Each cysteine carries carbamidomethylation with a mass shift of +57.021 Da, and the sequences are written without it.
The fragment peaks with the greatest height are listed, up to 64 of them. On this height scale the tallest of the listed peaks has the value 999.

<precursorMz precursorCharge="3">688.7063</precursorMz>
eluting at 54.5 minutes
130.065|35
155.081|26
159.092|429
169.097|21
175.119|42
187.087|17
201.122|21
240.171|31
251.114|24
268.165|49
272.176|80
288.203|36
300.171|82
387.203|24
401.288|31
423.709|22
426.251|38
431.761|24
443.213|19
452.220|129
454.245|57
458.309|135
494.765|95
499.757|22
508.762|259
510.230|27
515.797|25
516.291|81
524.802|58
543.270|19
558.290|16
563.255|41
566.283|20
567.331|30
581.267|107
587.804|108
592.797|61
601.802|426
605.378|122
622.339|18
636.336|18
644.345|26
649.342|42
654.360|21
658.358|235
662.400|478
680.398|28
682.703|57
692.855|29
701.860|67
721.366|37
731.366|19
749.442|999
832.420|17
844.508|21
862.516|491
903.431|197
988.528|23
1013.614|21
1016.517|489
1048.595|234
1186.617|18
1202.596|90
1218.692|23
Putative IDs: {"SPSHTAPAPGLWLSGFGLLR": "secure"}
Elemental formula: C96H146N26O25
Intensity explained: 73%
Order taken from the database: S1-T5, P7-P9, L13-S14
Matched peaks:
155.081,int(PG)
159.092,immonium W
169.097,int(AP)
175.119,y1
201.122,int(LS)
268.165,int(PGL)
272.176,int(LW-CO)
288.203,y2
300.171,int(LW)
387.203,int(WLS)
401.288,y3
423.709,b9²⁺
431.761,y8²⁺
443.213,b10-H2O²⁺
452.220,b10²⁺
454.245,int(PGLW)
458.309,y4
499.757,b11-H2O²⁺
508.762,b11²⁺
510.230,b5
515.797,y9-H2O²⁺
516.291,y9-NH3²⁺
524.802,y9²⁺
563.255,b6-H2O
567.331,int(PGLWL)
581.267,b6
592.797,b12-H2O²⁺
601.802,b12²⁺
605.378,y5
622.339,int(PAPGLW)
649.342,b13-H2O²⁺
654.360,int(PGLWLS)
662.400,y6
682.703,precursor-H2O³⁺
692.855,b14-H2O²⁺
701.860,b14²⁺
721.366,b15-H2O²⁺
832.420,b17²⁺
844.508,y8-H2O
862.516,y8
903.431,b10
988.528,a11
1016.517,b11
1048.595,y9
1202.596,b12
1218.692,y11

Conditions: Sample details: run type: standard. Precursors were fragmented using HCD. Origin: chemical peptide synthesis.